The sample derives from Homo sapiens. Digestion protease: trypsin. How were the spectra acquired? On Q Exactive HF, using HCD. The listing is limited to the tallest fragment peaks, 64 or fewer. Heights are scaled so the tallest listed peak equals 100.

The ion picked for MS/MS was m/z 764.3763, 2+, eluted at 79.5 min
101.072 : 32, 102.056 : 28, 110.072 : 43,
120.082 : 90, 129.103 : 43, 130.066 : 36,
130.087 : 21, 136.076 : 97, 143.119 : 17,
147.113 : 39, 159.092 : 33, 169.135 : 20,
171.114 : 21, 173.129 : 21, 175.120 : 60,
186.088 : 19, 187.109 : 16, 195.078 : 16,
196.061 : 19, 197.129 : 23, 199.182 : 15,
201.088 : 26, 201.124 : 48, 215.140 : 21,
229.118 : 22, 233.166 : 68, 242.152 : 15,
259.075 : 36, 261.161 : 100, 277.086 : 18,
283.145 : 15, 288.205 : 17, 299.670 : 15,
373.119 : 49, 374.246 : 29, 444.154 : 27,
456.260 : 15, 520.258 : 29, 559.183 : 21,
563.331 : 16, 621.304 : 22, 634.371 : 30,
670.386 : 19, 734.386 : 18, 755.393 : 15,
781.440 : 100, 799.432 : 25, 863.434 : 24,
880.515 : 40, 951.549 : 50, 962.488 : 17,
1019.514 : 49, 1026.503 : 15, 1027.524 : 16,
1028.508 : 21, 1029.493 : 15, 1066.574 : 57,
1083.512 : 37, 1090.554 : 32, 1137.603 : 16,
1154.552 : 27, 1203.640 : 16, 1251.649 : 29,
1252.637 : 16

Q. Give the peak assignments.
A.
175.12,y(1)
288.21,y(2)
563.33,y(4)
634.37,y(5)
781.44,y(6)
880.52,y(7)
951.55,y(8)
1066.57,y(9)
1137.60,y(10)
1251.65,y(11)
277.09,b(2)
259.08,b(2)-H2O
373.12,b(3)-H2O
444.15,b(4)-H2O
559.18,b(5)-H2O
102.06,a(1)
101.07,imm(Q)
120.08,imm(F)

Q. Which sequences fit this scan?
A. EM(+15.99)NADAVFAFQLR (90%)

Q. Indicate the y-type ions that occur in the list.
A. y1, y2, y4, y5, y6, y7, y8, y9, y10 and y11.

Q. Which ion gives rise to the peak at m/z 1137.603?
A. m/z 1137.603 = y(10); the last 10 residues (ADAVFAFQLR), charge 1+.

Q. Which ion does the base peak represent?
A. The ion observed at m/z 781.440 is y(6). It represents the last 6 residues (FAFQLR), charge 1+.

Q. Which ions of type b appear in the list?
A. b2.